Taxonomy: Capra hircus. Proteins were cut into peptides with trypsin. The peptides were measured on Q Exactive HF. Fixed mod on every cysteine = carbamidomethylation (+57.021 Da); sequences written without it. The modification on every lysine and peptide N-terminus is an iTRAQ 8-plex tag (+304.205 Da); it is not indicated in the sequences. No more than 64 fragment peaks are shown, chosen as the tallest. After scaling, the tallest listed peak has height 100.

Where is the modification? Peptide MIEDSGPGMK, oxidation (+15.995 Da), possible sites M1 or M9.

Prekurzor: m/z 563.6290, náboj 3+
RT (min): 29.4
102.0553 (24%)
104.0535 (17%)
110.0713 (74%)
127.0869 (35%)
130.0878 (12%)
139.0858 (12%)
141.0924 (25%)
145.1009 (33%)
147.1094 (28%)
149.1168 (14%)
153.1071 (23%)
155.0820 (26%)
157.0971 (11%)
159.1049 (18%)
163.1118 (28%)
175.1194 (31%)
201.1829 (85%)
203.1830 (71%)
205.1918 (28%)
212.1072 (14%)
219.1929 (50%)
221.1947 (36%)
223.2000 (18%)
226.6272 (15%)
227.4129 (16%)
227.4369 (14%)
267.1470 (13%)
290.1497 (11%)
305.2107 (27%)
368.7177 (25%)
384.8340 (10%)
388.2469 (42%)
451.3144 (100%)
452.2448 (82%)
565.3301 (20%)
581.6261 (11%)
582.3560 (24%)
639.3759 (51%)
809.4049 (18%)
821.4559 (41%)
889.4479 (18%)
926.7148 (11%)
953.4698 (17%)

A fit to y4^2+ at 368.7177, b1 at 452.2448 and y3 at 639.3759 is obtained with M1 and not with M9. So it is M1: M[+15.9949]IEDSGPGMK.

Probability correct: 0.99
Peak assignments:
102.06 immonium E
104.05 immonium M
305.21 whole tag
368.72 y4^2+
451.31 y1
452.24 b1
565.33 b2
582.36 y2
639.38 y3
809.40 b4
889.45 b6-64